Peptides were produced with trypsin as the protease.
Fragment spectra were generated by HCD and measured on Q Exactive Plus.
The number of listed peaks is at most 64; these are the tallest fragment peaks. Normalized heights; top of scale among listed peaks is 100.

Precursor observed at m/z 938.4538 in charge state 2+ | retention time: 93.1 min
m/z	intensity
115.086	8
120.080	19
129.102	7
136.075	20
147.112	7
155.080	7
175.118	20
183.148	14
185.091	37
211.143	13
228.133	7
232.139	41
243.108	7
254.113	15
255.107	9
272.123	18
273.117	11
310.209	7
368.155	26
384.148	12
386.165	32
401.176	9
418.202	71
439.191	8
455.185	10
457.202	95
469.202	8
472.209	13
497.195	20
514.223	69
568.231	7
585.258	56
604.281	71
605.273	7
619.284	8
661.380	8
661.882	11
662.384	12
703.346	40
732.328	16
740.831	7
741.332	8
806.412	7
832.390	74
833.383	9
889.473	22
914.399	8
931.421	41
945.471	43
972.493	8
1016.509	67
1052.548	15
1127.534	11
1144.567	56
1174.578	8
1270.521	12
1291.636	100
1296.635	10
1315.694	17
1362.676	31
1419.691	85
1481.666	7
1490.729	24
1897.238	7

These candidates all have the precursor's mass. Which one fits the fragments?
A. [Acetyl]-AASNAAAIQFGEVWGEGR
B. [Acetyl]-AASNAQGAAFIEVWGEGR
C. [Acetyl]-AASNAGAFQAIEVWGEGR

Option C, [Acetyl]-AASNAGAFQAIEVWGEGR.

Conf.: secure
Peak identities: 175.12 y1; 232.14 y2; 418.20 y4; 604.28 y5; 703.35 y6; 832.39 y7; 945.47 y8; 1016.51 y9; 1144.57 y10; 1291.64 y11; 1362.68 y12; 1419.69 y13; 1490.73 y14; 185.09 b2; 272.12 b3; 386.17 b4; 457.20 b5; 514.22 b6; 585.26 b7; 732.33 b8; 931.42 b10; 401.18 y4-17; 1127.53 y10-17; 254.11 b3-18; 368.16 b4-18; 439.19 b5-18; 497.20 b6-17; 568.23 b7-17; 914.40 b10-17; 243.11 internal NAG; 255.11 internal ASN-18; 273.12 internal ASN; 120.08 immonium F